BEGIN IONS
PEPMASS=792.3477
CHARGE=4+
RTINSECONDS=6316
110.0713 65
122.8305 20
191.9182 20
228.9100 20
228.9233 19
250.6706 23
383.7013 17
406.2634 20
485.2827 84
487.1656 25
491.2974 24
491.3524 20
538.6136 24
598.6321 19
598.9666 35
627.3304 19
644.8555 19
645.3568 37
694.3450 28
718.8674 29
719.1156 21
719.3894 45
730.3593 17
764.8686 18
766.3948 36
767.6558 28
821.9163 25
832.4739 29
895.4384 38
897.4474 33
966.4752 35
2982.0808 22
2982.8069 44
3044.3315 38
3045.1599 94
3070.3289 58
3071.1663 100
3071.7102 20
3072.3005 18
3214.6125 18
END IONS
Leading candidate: [TMTpro]-TPSELHNDNFS[Phospho]LS[Phospho]T[Phospho]IAEGSHPNVR
Estimated confidence: 90%
Competing matches: -
Molecular formula: C119[13C]7H200N35[15N]2O52P3
Precursor error: +2.7 ppm
Bond coverage: 8 of 23
Protein: Chondroitin sulfate proteoglycan 5 (Cspg5, Q71M36)
Residues: 465-488
Peaks accounted for: 485.28 is y4, 766.39 is y7, 383.70 is y7++, 895.44 is y8, 966.48 is y9, 406.26 is b1, 719.39 is b4, 832.47 is b5, 730.36 is b10++, 764.87 is b11-H3PO4++, 110.07 is immonium H

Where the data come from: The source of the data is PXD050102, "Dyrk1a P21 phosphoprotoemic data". In terms of species, the sample is from Mus musculus. Digestion of the proteins employed trypsin. Fragmentation: HCD; instrument: Orbitrap Fusion.